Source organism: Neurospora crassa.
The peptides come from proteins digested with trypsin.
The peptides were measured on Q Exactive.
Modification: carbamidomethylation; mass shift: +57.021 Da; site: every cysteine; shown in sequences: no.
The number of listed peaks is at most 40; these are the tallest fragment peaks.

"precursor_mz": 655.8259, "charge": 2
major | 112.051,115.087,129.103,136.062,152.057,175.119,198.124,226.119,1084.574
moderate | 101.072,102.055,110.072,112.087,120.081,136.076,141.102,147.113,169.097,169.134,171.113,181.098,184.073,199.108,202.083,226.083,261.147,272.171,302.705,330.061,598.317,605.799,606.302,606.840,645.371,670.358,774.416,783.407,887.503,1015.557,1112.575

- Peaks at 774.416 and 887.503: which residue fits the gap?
  The distance between the peaks is 113.087, which fits the residue mass of leucine or isoleucine (L/I), 113.084.

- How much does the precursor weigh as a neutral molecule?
  With 1.00728 as the proton mass, (m/z − 1.00728) × 2 = 1309.637 Da.

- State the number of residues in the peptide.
  Residues: 11.

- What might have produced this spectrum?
  KS[+79.9663]QLEASIQAR, 0.99

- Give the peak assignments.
  101.072: immonium Q
102.055: immonium E
112.087: immonium R-NH3
175.119: y1
198.124: b2-H3PO4
606.840: precursor-H3PO4^2
645.371: y6
774.416: y7
887.503: y8
1015.557: y9
1084.574: y10-H3PO4